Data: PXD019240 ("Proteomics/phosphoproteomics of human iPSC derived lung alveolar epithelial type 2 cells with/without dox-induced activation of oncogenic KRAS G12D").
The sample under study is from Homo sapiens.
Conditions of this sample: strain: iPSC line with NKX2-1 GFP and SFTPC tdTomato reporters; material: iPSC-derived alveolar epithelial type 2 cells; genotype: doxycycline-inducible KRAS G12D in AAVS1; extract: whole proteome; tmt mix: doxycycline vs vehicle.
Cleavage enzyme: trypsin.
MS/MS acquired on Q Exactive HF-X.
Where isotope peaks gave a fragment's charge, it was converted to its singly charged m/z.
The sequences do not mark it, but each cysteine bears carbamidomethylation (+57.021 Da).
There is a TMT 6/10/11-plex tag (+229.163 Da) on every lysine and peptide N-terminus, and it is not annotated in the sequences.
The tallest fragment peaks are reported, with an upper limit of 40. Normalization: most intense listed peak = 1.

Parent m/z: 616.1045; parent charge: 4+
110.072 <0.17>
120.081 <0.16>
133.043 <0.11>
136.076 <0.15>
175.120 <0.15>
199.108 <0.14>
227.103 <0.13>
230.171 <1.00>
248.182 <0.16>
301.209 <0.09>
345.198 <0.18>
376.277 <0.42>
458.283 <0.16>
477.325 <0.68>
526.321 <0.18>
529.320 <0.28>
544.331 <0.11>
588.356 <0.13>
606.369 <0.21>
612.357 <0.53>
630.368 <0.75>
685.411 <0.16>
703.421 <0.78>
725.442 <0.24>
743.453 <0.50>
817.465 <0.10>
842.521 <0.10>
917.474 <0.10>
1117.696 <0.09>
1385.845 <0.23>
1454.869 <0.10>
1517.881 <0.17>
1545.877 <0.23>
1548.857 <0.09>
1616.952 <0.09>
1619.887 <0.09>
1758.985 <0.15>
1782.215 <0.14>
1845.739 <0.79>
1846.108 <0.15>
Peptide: DIATIVADKCVNPETK
Posterior probability: 99%
Molecular formula: C99[13C]12H188N23[15N]3O33S; Precursor mass error: +0.9 ppm; Explained intensity: 75%; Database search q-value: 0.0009; From protein: Ribosome maturation protein SBDS (SBDS, Q9Y3A5); Protein positions: 110-125; Species: Homo sapiens; Precursor neutral mass: 2460.389 Da; Order not shown by the fragments: D8-K9
Peak labels:
110.072 <0.17> "unknown"
120.081 <0.16> "unknown"
133.043 <0.11> "immonium C(cam)"
136.076 <0.15> "unknown"
175.120 <0.15> "unknown"
199.108 <0.14> "internal-PE-CO"
227.103 <0.13> "internal-PE"
230.171 <1.00> "intact tag"
248.182 <0.16> "unknown"
301.209 <0.09> "unknown"
345.198 <0.18> "b_1"
376.277 <0.42> "y_1"
458.283 <0.16> "b_2"
477.325 <0.68> "y_2"
526.321 <0.18> "unknown"
529.320 <0.28> "b_3"
544.331 <0.11> "internal-ADK"
588.356 <0.13> "y_3-H2O"
606.369 <0.21> "y_3"
612.357 <0.53> "b_4-H2O"
630.368 <0.75> "b_4"
685.411 <0.16> "y_4-H2O"
703.421 <0.78> "y_4"
725.442 <0.24> "b_5-H2O"
743.453 <0.50> "b_5"
817.465 <0.10> "y_5"
842.521 <0.10> "b_6"
917.474 <0.10> "unknown"
1117.696 <0.09> "unknown"
1385.845 <0.23> "b_9"
1454.869 <0.10> "unknown"
1517.881 <0.17> "a_10"
1545.877 <0.23> "b_10"
1548.857 <0.09> "y_9"
1616.952 <0.09> "unknown"
1619.887 <0.09> "y_10"
1758.985 <0.15> "b_12"
1782.215 <0.14> "unknown"
1845.739 <0.79> "unknown"
1846.108 <0.15> "unknown"